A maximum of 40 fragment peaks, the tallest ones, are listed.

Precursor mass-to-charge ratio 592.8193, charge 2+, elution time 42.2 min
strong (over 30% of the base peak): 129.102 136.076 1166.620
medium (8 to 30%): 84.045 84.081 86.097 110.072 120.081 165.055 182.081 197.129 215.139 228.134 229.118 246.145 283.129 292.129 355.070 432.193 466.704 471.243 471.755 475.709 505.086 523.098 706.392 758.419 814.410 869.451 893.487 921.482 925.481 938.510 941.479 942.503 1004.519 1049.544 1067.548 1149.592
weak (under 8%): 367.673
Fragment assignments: 84.045 is immonium E-H2O, 84.081 is immonium K-NH3, 86.097 is immonium L/I, 136.076 is immonium Y, 215.139 is a2, 228.134 is y2-H2O, 229.118 is y2-NH3, 246.145 is y2, 471.755 is y7(2+), 758.419 is b6-H2O, 814.410 is y6, 921.482 is b7-H2O, 925.481 is y7-NH3, 942.503 is y7, 1049.544 is b8-H2O, 1067.548 is b8
Ranking:
1. ELKNKYYQV	very high
Modified residues: none
Monoisotopic mass: 1183.6237 Da
Mass error: +0.3 ppm
Explained intensity: 42%
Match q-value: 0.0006
Species: Homo sapiens
Measured neutral mass: 1183.624 Da
Stretches of unproven order: E1-L2, N4-Y7

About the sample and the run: The biological source of the sample is Homo sapiens. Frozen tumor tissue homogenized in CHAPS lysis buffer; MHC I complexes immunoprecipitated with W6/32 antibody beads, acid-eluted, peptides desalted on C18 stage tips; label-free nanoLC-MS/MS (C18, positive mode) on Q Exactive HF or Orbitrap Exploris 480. Recorded for this sample: material: lung tumor tissue; clinical group: non-small cell lung carcinoma; extract: MHC class I immunoprecipitation (W6/32), eluted peptides. Undigested sample; no protease applied.